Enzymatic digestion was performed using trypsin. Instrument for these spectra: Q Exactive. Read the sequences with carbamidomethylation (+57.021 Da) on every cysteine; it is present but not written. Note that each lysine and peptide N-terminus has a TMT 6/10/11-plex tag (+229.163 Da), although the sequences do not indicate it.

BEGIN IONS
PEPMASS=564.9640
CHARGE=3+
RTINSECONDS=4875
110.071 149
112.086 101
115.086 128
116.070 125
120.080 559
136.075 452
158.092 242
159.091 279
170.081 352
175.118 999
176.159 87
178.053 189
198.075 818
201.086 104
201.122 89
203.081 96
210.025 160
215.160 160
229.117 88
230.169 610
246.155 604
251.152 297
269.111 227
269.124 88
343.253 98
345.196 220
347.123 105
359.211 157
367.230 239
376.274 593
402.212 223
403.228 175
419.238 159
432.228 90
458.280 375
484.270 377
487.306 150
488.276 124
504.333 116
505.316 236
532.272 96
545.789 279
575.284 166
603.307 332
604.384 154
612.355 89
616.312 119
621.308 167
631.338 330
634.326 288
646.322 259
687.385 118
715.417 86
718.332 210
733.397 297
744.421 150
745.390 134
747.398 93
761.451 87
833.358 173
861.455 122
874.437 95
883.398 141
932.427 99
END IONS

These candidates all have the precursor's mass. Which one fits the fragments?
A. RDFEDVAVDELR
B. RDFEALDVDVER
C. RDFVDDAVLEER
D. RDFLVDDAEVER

It's D: RDFLVDDAEVER. b and y ions matched: 4 for A, 3 for B, 2 for C and 11 for D.

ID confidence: 0.98
Peak labels: {"y1": 175.118, "cleaved tag": 230.169, "imm(F)": 120.080, "b2-NH3": 484.270, "y5": 603.307, "b3-NH3": 631.338, "b2²⁺": 251.152, "b7²⁺": 545.789, "y1-NH3": 158.092, "y6": 718.332, "y3": 403.228, "y7": 833.358, "b4-NH3": 744.421, "b6²⁺": 488.276, "imm(R-NH3)": 112.086, "y8": 932.427, "y4": 532.272, "b4": 761.451}